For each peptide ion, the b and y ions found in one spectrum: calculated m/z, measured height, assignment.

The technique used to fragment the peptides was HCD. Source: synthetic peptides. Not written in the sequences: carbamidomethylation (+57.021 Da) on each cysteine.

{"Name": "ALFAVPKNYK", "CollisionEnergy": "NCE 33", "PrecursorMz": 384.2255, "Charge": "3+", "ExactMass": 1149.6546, "MZ": [147.113,185.128,310.176,325.187,332.197,374.721,410.240,424.219,483.774,552.314,649.367,748.435,819.472], "ab": [6,9,6,23,7,5,1,28,5,11,100,16,10], "label": ["y1","b2","y2","y5^2","b3","y6^2","y7^2","y3","y8^2","y4","y5","y6","y7"]}

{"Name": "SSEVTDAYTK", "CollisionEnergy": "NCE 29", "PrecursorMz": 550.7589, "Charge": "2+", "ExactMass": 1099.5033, "MZ": [147.113,175.071,248.160,304.114,349.671,399.206,403.182,411.224,482.261,504.230,597.288,698.336,797.404,926.447,1013.479], "ab": [6,26,13,30,5,2,6,11,19,1,22,100,73,46,5], "label": ["y1","b2","y2","b3","y6^2","y7^2","b4","y3","y4","b5","y5","y6","y7","y8","y9"]}

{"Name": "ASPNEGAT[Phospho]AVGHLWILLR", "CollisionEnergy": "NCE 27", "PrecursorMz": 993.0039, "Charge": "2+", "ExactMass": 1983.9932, "MZ": [175.119,288.203,401.287,499.215,514.371,556.236,627.273,700.450,743.900,808.421,813.535,905.948,913.969,950.593,957.485,1007.615,1106.683,1177.720,1358.734,1486.793], "ab": [12,7,18,8,14,5,4,17,9,8,15,5,100,12,5,60,26,18,6,8], "label": ["y1","y2","y3","b5","y4","b6","b7","y5","y13^2","y14^2","y6","b17^2","y16^2","y7","y17^2","y8","y9","y10","y11","y13"]}

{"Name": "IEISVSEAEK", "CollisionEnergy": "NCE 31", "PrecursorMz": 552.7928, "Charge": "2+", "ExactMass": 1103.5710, "MZ": [147.113,243.134,276.155,347.193,356.218,431.729,443.250,476.235,563.267,662.336,749.368,862.452,991.494], "ab": [3,88,4,10,3,1,1,5,26,18,74,100,28], "label": ["y1","b2","y2","y3","b3","y8^2","b4","y4","y5","y6","y7","y8","y9"]}

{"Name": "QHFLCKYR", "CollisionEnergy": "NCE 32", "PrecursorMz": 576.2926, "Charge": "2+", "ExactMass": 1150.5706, "MZ": [175.119,266.125,338.182,413.193,443.734,466.277,512.263,526.277,626.308,739.392,886.460,1023.519], "ab": [14,11,10,6,5,10,23,1,38,49,100,3], "label": ["y1","b2","y2","b3","y6^2","y3","y7^2","b4","y4","y5","y6","y7"]}

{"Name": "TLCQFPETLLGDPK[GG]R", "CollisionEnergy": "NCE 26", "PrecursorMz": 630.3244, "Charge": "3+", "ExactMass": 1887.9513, "MZ": [175.119,215.139,257.658,315.172,343.683,375.170,400.225,456.767,503.228,507.291,514.310,620.338,629.337,650.297,686.358,693.872,747.349,757.902,799.442,837.917,876.392,912.526,977.440,1013.574,1090.524,1239.669], "ab": [4,19,7,3,4,5,11,2,5,3,41,18,11,16,100,16,3,6,44,35,15,8,17,5,18,10], "label": ["y1","b2","y3^2","y4^2","y5^2","b3","y6^2","y7^2","b4","y8^2","y3","y10^2","y4","b5","y5","y11^2","b6","y12^2","y6","y13^2","b7","y7","b8","y8","b9","y10"]}

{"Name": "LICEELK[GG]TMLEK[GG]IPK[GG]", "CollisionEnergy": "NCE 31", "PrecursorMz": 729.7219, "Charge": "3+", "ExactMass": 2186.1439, "MZ": [227.175,261.156,358.208,387.206,471.293,645.291,713.430,758.375,842.473,858.937,900.980,915.479,955.557,980.995,1000.513,1086.598,1101.561,1187.645,1232.601], "ab": [9,6,100,5,8,4,3,3,4,2,1,2,3,4,2,1,1,2,2], "label": ["b2","y1","y2","b3","y3","b5","y4","b6","y5","b12^2","y12^2","b13^2","y6","y13^2","b7","y7","b8","y8","b9"]}

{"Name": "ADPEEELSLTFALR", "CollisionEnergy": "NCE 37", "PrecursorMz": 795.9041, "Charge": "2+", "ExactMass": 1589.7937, "MZ": [175.119,187.071,284.124,288.203,359.240,413.167,506.309,542.209,607.356,671.252,702.872,720.440,784.336,807.472,920.556,1049.599,1178.642,1307.684,1404.737], "ab": [22,4,2,6,10,2,15,4,33,8,4,29,2,100,69,53,63,27,5], "label": ["y1","b2","b3","y2","y3","b4","y4","b5","y5","b6","y12^2","y6","b7","y7","y8","y9","y10","y11","y12"]}